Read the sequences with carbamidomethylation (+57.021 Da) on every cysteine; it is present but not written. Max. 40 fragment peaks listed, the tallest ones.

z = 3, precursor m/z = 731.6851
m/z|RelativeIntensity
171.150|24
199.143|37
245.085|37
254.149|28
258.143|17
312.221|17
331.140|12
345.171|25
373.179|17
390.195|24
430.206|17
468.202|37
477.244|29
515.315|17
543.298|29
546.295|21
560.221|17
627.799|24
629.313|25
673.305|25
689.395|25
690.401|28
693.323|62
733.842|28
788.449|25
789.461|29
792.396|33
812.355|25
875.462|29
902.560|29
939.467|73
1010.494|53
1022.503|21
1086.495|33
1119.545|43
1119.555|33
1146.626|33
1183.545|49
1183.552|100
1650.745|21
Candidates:
1. VVICAPSPDAPM(+15.99)FVM(+15.99)GVNEK (confidence 99%)
Modifications: oxidation on M12 and oxidation on M15; Matched intensity: 53%; Order not shown by the fragments: I3-A5, P6-S7, P8-D9, M12-F13, G16-V17, N18-K20
Annotation:
| m/z | ion |
|---|---|
| 171.150 | a2 |
| 199.143 | b2 |
| 258.143 | y2-H2O |
| 390.195 | y3 |
| 543.298 | b5 |
| 546.295 | y5 |
| 627.799 | y11++ |
| 693.323 | y6 |
| 733.842 | y13++ |
| 792.396 | y7 |
| 875.462 | y8-CH4SO |
| 939.467 | b9 |
| 1010.494 | b10 |
| 1022.503 | y9-CH4SO |
| 1086.495 | y9 |
| 1119.555 | y10-CH4SO |
| 1183.552 | y10 |
| 1650.745 | y15 |

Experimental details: This one is from Sus scrofa domesticus. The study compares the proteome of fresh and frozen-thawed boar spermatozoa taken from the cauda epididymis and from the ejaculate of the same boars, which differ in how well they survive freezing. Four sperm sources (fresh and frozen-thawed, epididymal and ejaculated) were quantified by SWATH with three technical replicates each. Recorded for this sample: material: spermatozoa. Proteolytic enzyme: trypsin. Instrument of acquisition: TripleTOF 5600.